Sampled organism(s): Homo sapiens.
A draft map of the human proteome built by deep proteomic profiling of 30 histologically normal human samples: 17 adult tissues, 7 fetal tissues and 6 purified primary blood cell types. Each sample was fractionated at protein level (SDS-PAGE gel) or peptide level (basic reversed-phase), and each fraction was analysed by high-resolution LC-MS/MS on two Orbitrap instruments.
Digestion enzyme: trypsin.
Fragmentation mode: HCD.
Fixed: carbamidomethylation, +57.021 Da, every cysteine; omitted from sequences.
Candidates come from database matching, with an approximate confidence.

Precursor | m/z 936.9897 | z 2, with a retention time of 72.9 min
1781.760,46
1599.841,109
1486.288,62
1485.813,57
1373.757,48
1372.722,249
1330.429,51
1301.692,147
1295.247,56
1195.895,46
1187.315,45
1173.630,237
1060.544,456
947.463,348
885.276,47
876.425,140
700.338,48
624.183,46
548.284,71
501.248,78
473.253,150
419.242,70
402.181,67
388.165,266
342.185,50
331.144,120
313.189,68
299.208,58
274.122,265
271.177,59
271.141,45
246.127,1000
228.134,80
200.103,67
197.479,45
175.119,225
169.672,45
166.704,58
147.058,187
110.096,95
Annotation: 147.06 a1; 175.12 y1; 200.10 internal AQ; 228.13 internal GGI; 246.13 a2; 271.14 internal AAQ; 271.18 y2-17; 274.12 b2; 313.19 internal IAQ; 331.14 b3; 388.17 b4; 419.24 y3; 473.25 a5; 501.25 b5; 548.28 y4; 700.34 b7; 876.43 y7; 947.46 y8; 1060.54 y9; 1173.63 y10; 1301.69 y11; 1372.72 y12; 1485.81 y13; 1599.84 y15
Sequences that fit:
1. (+43.01)-MVGGIAQIIAAQEEMLR (confident, 99%)
PTMs: carbamylation on the N-terminus
Formula: C79H137N23O25S2
Calculated monoisotopic mass: 1871.9597 Da
Explained intensity: 84%
Bond coverage: 12 of 16
Organism: Homo sapiens
Residues the ladder does not order: M1-V2, A11-E13, M15-L16